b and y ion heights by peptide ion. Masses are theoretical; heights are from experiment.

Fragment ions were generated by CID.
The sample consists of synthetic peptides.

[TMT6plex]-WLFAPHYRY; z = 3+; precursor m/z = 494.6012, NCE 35
182.0812	2	y1
251.1264	4	y3++
319.6559	38	y4++
338.1823	11	y2
368.1823	100	y5++
403.7008	16	y6++
416.2495	6	b1
477.2350	11	y7++
501.2456	29	y3
529.3336	39	b2
572.8107	5	b7++
638.3045	29	y4
650.8613	2	b8++
676.4020	50	b3
735.3573	59	y5
747.4391	79	b4
806.3944	10	y6
844.4919	2	b5

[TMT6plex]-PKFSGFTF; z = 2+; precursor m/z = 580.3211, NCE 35
166.0863	1	y1
267.1339	13	y2
345.2128	2	b4++
373.7236	3	b5++
414.2024	18	y3
417.2133	2	y7++
447.2578	31	b6++
455.3179	16	b2
471.2238	3	y4
497.7816	100	b7++
558.2559	35	y5
602.3864	15	b3
689.4184	10	b4
705.3243	5	y6
746.4398	11	b5
893.5082	33	b6
994.5559	3	b7

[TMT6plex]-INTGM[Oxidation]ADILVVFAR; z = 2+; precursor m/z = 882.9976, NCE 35
343.2543	27	b1
393.2245	9	y3
457.2972	17	b2
492.2929	10	y4
558.3448	15	b3
591.3613	6	y5
615.3663	9	b4
704.4454	9	y6
762.4017	6	b5
817.5294	100	y7
833.4388	6	b6
932.5564	8	y8
948.4658	50	b7
1003.5935	12	y9
1061.5498	10	b8
1150.6289	3	y10
1174.6339	10	b9
1207.6504	10	y11
1273.7024	14	b10
1308.6980	15	y12
1372.7708	12	b11
1422.7410	31	y13
1519.8391	3	b12
1590.8763	9	b13

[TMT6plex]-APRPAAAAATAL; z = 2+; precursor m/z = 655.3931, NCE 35
203.1390	2	y2
301.2073	10	b1
304.1867	2	y3
375.2238	1	y4
397.2477	2	b6++
432.7663	4	b7++
468.2849	9	b8++
503.8034	38	b9++
554.3612	100	b3
589.8458	98	b11++
722.4510	1	b5
756.4250	2	y9
793.4882	3	b6
864.5253	5	b7
935.5624	10	b8
1006.5995	19	b9
1009.5789	24	y11
1107.6472	8	b10
1178.6843	3	b11

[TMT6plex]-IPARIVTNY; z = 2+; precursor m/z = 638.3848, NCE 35
296.1241	1	y2
334.2263	5	b4++
343.2543	33	b1
390.7683	2	b5++
440.3070	3	b2
490.8264	5	b7++
511.3441	2	b3
547.8478	13	b8++
765.4254	1	y6
836.4625	1	y7
879.5977	2	b6
933.5153	100	y8
980.6454	2	b7

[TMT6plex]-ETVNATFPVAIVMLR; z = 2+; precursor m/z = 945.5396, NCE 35
288.2030	2	y2
359.2128	38	b1
419.2435	3	y3
449.7808	5	y8++
460.2605	29	b2
518.3119	13	y4
523.3150	7	y9++
559.3289	30	b3
609.3574	6	y11++
631.3960	8	y5
666.3788	9	y12++
673.3718	56	b4
702.4331	16	y6
715.9130	16	y13++
744.4089	51	b5
766.4369	11	y14++
801.5015	19	y7
845.4566	78	b6
898.5543	100	y8
992.5250	74	b7
1045.6227	59	y9
1089.5778	6	b8
1146.6704	59	y10
1188.6462	15	b9
1217.7075	47	y11
1259.6833	19	b10
1331.7504	94	y12
1372.7673	16	b11
1430.8188	29	y13
1471.8358	11	b12
1531.8665	52	y14
1602.8763	4	b13
1715.9603	20	b14

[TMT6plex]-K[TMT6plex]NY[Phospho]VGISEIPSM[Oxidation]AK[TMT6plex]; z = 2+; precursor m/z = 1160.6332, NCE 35
376.2757	10	y1
447.3128	8	y2
587.4281	17	b1
594.3483	3	y3
681.3802	1	y4
688.8865	3	y11++
701.4710	8	b2
715.3782	21	b8++
771.9203	5	b9++
778.4330	81	y5
810.4013	2	y12++
820.4467	3	b10++
863.9627	3	b11++
867.4228	1	y13++
891.5171	25	y6
944.5007	9	b3
972.9990	7	b13++
1020.5597	13	y7
1043.5691	28	b4
1100.5906	9	b5
1107.5917	23	y8
1213.6747	30	b6
1220.6758	4	y9
1277.6973	11	y10
1300.7067	2	b7
1376.7656	4	y11
1429.7493	25	b8
1542.8334	100	b9
1619.7953	4	y12
1726.9181	2	b11
1733.8383	5	y13
1873.9535	2	b12
1944.9906	7	b13